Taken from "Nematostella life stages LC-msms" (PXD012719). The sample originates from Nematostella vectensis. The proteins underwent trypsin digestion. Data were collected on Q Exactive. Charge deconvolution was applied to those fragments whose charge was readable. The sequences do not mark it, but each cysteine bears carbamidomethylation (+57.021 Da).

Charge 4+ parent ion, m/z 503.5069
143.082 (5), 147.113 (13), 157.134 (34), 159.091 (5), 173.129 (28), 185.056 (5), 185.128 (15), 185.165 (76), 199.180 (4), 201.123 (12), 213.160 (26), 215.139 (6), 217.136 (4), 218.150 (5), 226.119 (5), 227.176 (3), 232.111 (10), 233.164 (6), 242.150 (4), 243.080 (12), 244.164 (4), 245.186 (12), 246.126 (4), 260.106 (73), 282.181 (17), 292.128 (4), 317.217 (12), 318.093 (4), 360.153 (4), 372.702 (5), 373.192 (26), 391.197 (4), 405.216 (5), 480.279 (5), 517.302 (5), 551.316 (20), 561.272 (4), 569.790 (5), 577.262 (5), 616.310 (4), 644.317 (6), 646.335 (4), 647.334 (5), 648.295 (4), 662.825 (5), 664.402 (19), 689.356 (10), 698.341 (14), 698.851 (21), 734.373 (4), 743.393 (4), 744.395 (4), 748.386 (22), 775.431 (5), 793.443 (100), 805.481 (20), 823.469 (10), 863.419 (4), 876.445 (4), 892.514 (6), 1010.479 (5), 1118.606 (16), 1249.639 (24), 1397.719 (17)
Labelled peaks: [(147.11, "y1"), (157.13, "a2"), (185.13, "b2"), (201.12, "y2-17"), (218.15, "y2"), (616.31, "y11-18^2+"), (647.33, "y17^3+"), (698.85, "y12^2+"), (823.47, "y7"), (1118.61, "y10"), (1249.64, "y11")]
Best candidate: ALDDSLFMGTHIQVQHAK
P(correct): 0.90
Modified residues: none
Elemental formula: C88H139N25O27S
Monoisotopic mass: 2009.9993 Da
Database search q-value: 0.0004
From protein: RNA-binding protein 4.1-like (NEMVEDRAFT_v1g248588, A7T285)
Location: 104-121